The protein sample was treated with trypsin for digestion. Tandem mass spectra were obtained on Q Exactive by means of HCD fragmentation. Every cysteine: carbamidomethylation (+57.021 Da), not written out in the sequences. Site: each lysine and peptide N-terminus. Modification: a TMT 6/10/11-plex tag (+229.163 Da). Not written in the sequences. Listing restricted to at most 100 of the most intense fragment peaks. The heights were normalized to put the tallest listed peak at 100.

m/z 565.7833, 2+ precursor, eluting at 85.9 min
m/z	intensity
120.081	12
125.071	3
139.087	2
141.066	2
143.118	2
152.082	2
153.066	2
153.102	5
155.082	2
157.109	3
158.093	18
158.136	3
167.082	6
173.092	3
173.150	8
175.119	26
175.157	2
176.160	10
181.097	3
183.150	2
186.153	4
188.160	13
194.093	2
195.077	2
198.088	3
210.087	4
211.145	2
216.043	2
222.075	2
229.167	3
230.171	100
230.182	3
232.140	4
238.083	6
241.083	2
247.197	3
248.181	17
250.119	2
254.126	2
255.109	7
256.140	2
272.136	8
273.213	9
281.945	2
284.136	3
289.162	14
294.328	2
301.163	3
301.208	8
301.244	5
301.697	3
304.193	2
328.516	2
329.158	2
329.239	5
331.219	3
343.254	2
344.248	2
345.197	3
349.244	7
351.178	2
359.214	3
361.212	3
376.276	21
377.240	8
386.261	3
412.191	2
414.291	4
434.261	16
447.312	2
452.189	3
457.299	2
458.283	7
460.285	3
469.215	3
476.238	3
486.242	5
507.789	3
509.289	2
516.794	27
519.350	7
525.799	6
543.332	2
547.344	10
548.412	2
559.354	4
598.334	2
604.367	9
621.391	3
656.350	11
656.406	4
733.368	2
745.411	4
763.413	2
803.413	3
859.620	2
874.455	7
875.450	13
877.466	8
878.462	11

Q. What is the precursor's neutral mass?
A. 1129.552 Da, found by subtracting 1.00728 from the m/z and multiplying the difference by 2.

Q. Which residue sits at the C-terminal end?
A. Arginine, symbol R.

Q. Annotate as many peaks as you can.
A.
mz,ion
175.119,y1
232.140,y2
377.240,b1
434.261,b2
547.344,b3
604.367,b4
157.109,y1-H2O
158.093,y1-NH3
301.163,y3-H3PO4
486.242,y5-H3PO4
656.350,y7-H3PO4
349.244,a1
519.350,a3
516.794,precursor-H3PO4²⁺
120.081,immonium F
230.171,cleaved tag

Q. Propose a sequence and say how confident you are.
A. FGLGQS[Phospho]GR - very strong, 99%

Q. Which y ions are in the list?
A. y1 and y2.